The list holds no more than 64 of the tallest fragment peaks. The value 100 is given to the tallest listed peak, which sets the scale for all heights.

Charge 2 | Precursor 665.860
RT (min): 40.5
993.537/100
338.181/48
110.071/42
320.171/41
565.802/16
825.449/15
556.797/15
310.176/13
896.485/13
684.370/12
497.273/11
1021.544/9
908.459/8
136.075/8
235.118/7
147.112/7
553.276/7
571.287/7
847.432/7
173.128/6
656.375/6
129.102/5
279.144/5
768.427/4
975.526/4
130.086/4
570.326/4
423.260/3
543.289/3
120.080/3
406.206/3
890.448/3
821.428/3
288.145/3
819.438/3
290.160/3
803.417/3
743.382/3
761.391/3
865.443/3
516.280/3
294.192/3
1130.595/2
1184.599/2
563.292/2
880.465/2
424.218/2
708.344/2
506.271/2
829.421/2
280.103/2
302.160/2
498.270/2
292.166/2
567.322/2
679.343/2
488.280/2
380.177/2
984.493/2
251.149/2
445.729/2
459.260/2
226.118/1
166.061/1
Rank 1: unassigned
Measured neutral mass: 1329.705 Da

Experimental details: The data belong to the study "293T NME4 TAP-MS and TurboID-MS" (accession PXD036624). In terms of species, the sample is from Homo sapiens. Recorded for this sample: strain: HEK293T; material: cells; treatment: bait: NME4. The peptides result from digestion with trypsin. The mass spectrometer used was Q Exactive HF, with HCD as the fragmentation method.